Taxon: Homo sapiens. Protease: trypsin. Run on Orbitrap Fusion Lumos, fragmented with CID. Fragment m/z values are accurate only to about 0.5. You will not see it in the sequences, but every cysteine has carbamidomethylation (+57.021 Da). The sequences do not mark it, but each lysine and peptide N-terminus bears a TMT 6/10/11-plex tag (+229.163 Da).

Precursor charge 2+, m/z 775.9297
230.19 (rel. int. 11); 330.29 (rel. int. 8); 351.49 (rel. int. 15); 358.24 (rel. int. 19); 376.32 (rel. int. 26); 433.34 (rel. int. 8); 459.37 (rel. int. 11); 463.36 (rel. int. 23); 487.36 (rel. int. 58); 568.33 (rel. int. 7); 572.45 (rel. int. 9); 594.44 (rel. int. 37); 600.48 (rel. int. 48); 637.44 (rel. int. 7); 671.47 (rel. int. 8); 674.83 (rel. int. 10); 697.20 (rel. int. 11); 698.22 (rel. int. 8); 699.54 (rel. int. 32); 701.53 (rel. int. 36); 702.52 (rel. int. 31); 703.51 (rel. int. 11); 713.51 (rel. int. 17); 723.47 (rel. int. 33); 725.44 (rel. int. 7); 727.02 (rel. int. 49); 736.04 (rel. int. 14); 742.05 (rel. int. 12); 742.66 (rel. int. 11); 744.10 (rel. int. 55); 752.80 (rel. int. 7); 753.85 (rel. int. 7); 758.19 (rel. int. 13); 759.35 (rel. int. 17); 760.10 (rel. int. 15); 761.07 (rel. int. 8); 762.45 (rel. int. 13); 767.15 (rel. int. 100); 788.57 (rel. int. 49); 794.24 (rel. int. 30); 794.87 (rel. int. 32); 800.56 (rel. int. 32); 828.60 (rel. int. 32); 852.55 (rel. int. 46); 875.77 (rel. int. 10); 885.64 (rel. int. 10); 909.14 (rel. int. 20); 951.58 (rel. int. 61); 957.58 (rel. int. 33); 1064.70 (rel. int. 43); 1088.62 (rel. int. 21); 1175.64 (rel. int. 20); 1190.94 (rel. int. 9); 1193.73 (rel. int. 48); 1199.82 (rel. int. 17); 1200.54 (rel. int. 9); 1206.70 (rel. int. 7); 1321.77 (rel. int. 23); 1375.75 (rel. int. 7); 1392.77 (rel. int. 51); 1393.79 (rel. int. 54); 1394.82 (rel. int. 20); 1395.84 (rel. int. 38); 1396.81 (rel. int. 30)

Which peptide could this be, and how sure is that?
1) QEIVEEMSK: 99%

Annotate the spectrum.
y1: 376.32
y2: 463.36
y3: 594.44
y4: 723.47
y5: 852.55
y6: 951.58
y7: 1064.70
y8: 1193.73
b1: 358.24
b2: 487.36
b3: 600.48
b4: 699.54
b5: 828.60
b6: 957.58
b7: 1088.62
b8: 1175.64
a1: 330.29
a2: 459.37
a3: 572.45
a4: 671.47
parent-18^2: 767.15

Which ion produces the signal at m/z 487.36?
The ion observed at m/z 487.36 is b2. It represents the first 2 residues (QE), charge 1+.

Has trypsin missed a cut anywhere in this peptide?
No missed cleavages.

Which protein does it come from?
Terminal uridylyltransferase 4 (TUT4, Q5TAX3), residues 377 to 385.

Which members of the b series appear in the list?
b1, b2, b3, b4, b5, b6, b7 and b8.